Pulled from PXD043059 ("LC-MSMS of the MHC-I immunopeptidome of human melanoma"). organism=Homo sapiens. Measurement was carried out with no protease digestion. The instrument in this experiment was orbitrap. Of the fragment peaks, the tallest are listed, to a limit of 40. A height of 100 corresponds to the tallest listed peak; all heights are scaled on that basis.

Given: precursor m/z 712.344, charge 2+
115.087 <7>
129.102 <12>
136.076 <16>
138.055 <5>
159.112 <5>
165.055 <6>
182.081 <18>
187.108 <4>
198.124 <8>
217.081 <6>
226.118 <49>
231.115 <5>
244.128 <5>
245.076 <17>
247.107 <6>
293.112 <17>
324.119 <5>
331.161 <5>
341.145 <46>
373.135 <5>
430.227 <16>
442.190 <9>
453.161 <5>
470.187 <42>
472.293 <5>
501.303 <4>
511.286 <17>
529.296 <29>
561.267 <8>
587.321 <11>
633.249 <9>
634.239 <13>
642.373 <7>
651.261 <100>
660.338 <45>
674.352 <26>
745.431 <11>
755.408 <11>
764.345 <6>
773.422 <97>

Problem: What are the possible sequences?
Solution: VSDKVMIPQDEY
Confidence in the match: 99%

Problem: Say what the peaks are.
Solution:
y1 +Y: 182.081
y5: 651.261
y6 +I: 764.345
b2 +VS: 187.108
b4 +DK: 430.227
b5 +V: 529.296
b6 +M: 660.338
b7 +I: 773.422
y2-H2O: 293.112
y5-H2O: 633.249
y5-NH3: 634.239
b5-H2O: 511.286
b7-H2O: 755.408
a2: 159.112
a5: 501.303
a7: 745.431
int PQ-CO: 198.124
int DE-CO: 217.081
int PQ: 226.118
int VM: 231.115
int DK: 244.128
int DE: 245.076
int SDK: 331.161
int PQD: 341.145
int QDE: 373.135
int PQDE: 470.187
int KVMI: 472.293
Imm-Y: 136.076

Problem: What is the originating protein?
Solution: Splicing factor 1 (SF1, Q15637), residues 136 to 147.